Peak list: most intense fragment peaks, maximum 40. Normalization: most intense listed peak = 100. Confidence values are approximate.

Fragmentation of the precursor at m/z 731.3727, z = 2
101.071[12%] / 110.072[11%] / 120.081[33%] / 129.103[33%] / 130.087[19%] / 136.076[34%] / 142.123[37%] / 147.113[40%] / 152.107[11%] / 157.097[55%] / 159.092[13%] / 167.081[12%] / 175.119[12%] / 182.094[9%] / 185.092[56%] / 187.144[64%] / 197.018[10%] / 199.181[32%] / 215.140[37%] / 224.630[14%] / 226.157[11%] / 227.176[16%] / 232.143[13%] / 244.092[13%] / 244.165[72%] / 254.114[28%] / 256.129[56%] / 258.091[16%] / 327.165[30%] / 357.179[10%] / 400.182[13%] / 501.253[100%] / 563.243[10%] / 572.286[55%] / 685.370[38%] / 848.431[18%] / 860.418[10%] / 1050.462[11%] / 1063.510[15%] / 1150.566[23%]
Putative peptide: LTPSSQYLAPC(+57.02)PK (99%)
Modifications: carbamidomethylation on C11; Formula: C65H104N16O20S; Theoretical neutral mass: 1460.7334 Da; Mass error: -1.7 ppm; Share of listed intensity explained: 67%; Bonds covered: 9 of 12; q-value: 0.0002; Taxon: Sordaria macrospora; Order not shown by the fragments: L1-T2, S5-Q6, P10-C11
Peak identities: [(101.07, "imm Q"), (129.10, "y1-H2O"), (130.09, "y1-NH3"), (136.08, "imm Y"), (147.11, "y1"), (157.10, "internal PS-CO"), (167.08, "internal PS-H2O"), (185.09, "internal PS"), (187.14, "a2"), (215.14, "b2"), (226.16, "y2-H2O"), (244.17, "y2"), (258.09, "internal PC(+57.02)"), (400.18, "internal PSSQ"), (501.25, "y4"), (563.24, "internal PSSQY"), (572.29, "y5"), (685.37, "y6"), (848.43, "y7"), (1063.51, "y9"), (1150.57, "y10")]

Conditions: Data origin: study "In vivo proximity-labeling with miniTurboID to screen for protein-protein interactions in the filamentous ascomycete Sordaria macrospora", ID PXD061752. Species: Sordaria macrospora. Experimental condition: material: mycelium, biotin affinity-enriched proteins; medium: Biomalt maize medium. Protein digestion was performed with trypsin. MS/MS acquired on Q Exactive HF. Peaks come from MaxQuant's processed lists, in which most multiply charged fragments are given as 1+.